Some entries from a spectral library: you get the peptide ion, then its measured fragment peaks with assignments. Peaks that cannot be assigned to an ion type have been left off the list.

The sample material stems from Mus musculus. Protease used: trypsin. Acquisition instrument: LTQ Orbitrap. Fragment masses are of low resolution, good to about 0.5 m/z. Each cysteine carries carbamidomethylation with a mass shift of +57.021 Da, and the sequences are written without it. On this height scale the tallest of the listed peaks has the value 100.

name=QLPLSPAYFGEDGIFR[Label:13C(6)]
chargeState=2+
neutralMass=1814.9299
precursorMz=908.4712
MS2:
• 498.3=8 <y4>
• 521.5=2 <b5-H2O>
• 539.3=3 <b5>
• 613.5=3 <y5>
• 639.5=5 <y11++>
• 682.8=8 <y12++>
• 787.9=100 <y14++>
• 799.5=11 <y7>
• 844.6=3 <y15++>
• 899.5=63 <prec-H2O++>
• 946.6=15 <y8>
• 1017.6=3 <b9>
• 1109.6=10 <y9>
• 1277.8=44 <y11>
• 1364.8=8 <y12>
• 1574.9=25 <y14>
END
Est. probability: 0.99

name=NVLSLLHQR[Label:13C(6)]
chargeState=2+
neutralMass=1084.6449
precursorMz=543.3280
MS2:
• 186.2=15 <a2>
• 214.3=15 <b2>
• 309.3=24 <y2 or b3-H2O>
• 327.3=14 <b3>
• 436.8=79 <y7++>
• 446.5=42 <y3>
• 486.5=9 <y8++>
• 509.5=17 <b5-H2O>
• 534.8=72 <prec-H2O++>
• 559.5=34 <y4>
• 640.5=8 <b6>
• 672.5=26 <y5>
• 673.6=12 <y5 isotope>
• 759.5=93 <y6>
• 777.5=18 <b7>
• 872.6=100 <y7>
• 905.6=8 <b8>
END
Est. probability: 0.99

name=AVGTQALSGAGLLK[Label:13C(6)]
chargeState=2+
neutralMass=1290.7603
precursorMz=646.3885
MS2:
• 329.3=5 <b4>
• 436.3=16 <y4>
• 439.2=5 <b5-H2O>
• 457.3=6 <b5>
• 507.4=4 <y5>
• 510.3=6 <b6-H2O>
• 528.2=8 <b6>
• 552.4=17 <y12-H2O++>
• 564.5=22 <y6>
• 623.2=16 <b7-H2O>
• 637.4=100 <prec-H2O++>
• 710.2=14 <b8-H2O>
• 728.6=5 <b8>
• 764.4=38 <y8>
• 835.4=28 <y9>
• 856.4=9 <b10>
• 913.4=3 <b11>
• 963.5=18 <y10>
• 1008.4=13 <b12-H2O>
• 1121.6=15 <y12>
END
Est. probability: 0.99

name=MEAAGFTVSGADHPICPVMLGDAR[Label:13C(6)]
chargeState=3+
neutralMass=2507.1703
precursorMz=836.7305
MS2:
• 261.2=4 <b2>
• 332.3=7 <b3>
• 403.3=4 <b4>
• 607.2=7 <b6>
• 668.4=4 <y6>
• 686.6=9 <y12++ or b14++>
• 744.3=11 <y13++ or y22-H2O+++>
• 807.9=31 <y15++>
• 851.8=42 <y16++>
• 864.6=7 <y8>
• 900.9=20 <y17++>
• 951.8=78 <y18++>
• 1025.0=18 <y19++>
• 1053.8=98 <y20++>
• 1088.9=25 <y21++>
• 1124.9=100 <y22++>
• 1129.2=7 <b22++>
• 1189.4=11 <y23++>
• 1234.5=5 <y11>
END
Est. probability: 0.99

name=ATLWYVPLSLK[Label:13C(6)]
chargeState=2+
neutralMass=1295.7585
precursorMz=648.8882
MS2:
• 268.0=12 <b3-H2O>
• 353.2=5 <y3>
• 444.1=10 <a4>
• 472.3=25 <b4>
• 562.7=41 <y9++>
• 563.5=47 <y5>
• 564.5=9 <y5 isotope>
• 613.3=13 <y10++>
• 617.3=22 <b5-H2O>
• 635.1=25 <b5>
• 640.0=65 <prec-H2O++>
• 662.5=63 <y6>
• 663.5=10 <y6 isotope>
• 716.4=15 <b6-H2O>
• 734.4=37 <b6>
• 825.6=100 <y7>
• 1011.4=52 <y8>
• 1031.4=5 <b9>
• 1124.5=12 <y9>
END
Est. probability: 0.99